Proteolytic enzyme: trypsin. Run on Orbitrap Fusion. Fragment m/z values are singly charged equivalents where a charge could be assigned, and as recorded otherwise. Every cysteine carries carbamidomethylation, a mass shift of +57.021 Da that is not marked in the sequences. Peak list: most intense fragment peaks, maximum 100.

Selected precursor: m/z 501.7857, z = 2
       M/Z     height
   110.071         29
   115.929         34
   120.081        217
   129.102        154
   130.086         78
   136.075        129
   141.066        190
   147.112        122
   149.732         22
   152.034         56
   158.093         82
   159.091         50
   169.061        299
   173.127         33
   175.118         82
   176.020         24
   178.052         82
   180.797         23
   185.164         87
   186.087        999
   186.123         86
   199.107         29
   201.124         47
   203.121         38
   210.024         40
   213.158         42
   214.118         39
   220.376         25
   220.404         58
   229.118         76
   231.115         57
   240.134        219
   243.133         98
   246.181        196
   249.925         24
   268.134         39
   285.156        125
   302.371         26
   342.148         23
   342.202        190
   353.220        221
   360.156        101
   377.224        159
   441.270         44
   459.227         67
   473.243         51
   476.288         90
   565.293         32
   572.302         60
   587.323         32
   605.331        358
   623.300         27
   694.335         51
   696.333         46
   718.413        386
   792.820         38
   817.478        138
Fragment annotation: 129.102 is y1-H2O, 130.086 is y1-NH3, 147.112 is y1, 158.093 is a2, 169.061 is b2-NH3, 185.164 is internal-VI-CO, 186.087 is b2, 186.123 is internal-NV-CO, 201.124 is internal-EV-CO, 203.121 is internal-VM-CO, 213.158 is internal-VI, 214.118 is internal-NV, 229.118 is internal-EV, 231.115 is internal-VM, 243.133 is internal-IE, 246.181 is y2, 268.134 is b3-NH3, 285.156 is b3, 342.148 is internal-EVM-H2O, 342.202 is internal-VIE, 360.156 is internal-EVM, 377.224 is y3, 441.270 is internal-VIEV, 459.227 is internal-EVMV, 473.243 is internal-IEVM, 476.288 is y4, 587.323 is y5-H2O, 605.331 is y5, 718.413 is y6, 817.478 is y7
Peptide call: ANVIEVMVK (secure)
Formula: C44H79N11O13S
Calculated mass: 1001.5580 Da
Matched intensity: 70%
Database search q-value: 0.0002
Order not fixed by the main ion series: A1-N2